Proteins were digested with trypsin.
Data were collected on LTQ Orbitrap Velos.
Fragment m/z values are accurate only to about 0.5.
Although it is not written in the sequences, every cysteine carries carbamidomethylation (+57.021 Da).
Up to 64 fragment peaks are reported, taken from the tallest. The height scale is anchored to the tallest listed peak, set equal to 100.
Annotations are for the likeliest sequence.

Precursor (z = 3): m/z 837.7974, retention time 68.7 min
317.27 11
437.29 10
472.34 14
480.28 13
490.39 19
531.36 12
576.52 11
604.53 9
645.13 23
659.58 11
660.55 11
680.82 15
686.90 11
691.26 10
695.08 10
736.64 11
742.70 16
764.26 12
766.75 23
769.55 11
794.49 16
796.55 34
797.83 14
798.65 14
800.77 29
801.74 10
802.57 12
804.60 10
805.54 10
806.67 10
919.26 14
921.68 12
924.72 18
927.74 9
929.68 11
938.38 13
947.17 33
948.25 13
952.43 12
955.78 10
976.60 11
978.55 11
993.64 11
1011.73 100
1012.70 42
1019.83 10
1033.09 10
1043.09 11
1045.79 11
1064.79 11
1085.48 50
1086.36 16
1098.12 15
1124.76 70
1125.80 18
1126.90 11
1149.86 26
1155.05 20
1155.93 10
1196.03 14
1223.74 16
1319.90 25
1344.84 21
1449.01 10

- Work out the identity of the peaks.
  317.27  y3
531.36  y5
659.58  y6
796.55  y7
924.72  y8
1124.76  y10
1223.74  y11
947.17  y17 2+
1085.48  y19 2+
490.39  b4
804.60  b7
1064.79  b9
576.52  b10 2+
645.13  b11 2+
794.49  b14 2+
1098.12  b19 2+
1155.05  b20 2+
993.64  y9-H2O
472.34  b4-H2O
1011.73  y9 or y18 2+
1125.80  y10 isotope

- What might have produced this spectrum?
  - ITKFENAFLSHVISQHQTLLGK (95%)